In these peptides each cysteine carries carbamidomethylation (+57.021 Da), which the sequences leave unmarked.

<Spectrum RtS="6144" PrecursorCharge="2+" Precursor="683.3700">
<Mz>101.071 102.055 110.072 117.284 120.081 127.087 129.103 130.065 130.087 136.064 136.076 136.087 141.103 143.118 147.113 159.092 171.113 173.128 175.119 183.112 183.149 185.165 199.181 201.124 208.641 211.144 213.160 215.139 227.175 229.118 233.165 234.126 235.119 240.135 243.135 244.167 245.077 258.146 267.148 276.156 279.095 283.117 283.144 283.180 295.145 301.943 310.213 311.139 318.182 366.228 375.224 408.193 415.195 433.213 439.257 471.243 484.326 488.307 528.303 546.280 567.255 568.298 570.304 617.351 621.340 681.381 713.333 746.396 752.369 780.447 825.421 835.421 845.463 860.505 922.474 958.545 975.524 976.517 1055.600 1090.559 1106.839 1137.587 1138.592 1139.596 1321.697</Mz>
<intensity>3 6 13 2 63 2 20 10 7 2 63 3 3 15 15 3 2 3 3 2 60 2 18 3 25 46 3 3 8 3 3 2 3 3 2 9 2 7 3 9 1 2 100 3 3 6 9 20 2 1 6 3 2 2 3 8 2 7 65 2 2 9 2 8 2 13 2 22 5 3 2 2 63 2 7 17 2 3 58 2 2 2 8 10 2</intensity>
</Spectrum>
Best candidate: FYPIVEELVEK (firm)
Molecular formula: C66H100N12O19
Calculated monoisotopic mass: 1364.7228 Da
Error: +2.0 ppm
Matched intensity: 76%
Order not shown by the fragments: F1-Y2
Fragment annotation:
E immonium: 102.055
F immonium: 120.081
y1-H2O: 129.103
y1-NH3: 130.087
Y immonium: 136.076
y1: 147.113
internal-PI-CO: 183.149
internal-IV-CO: 185.165
internal-VE-CO: 201.124
internal-PI: 211.144
internal-IV: 213.160
internal-EL-CO: 215.139
internal-VE: 229.118
internal-EL: 243.135
y2-H2O: 258.146
y2: 276.156
a2: 283.144
internal-PIV: 310.213
b2: 311.139
y3: 375.224
b3: 408.193
internal-PIVE: 439.257
internal-IVEE: 471.243
y4: 488.307
y9++: 528.303
internal-PIVEE: 568.298
y5: 617.351
internal-PIVEEL: 681.381
y6: 746.396
y7: 845.463
y8: 958.545
y9: 1055.600

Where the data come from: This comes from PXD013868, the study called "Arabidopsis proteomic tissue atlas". This sample is of Arabidopsis thaliana origin. Conditions of this sample: strain: Columbia-0; genotype: wild type. The proteins were cleaved with trypsin. The instrument in this experiment was Q Exactive HF; ions were fragmented by HCD.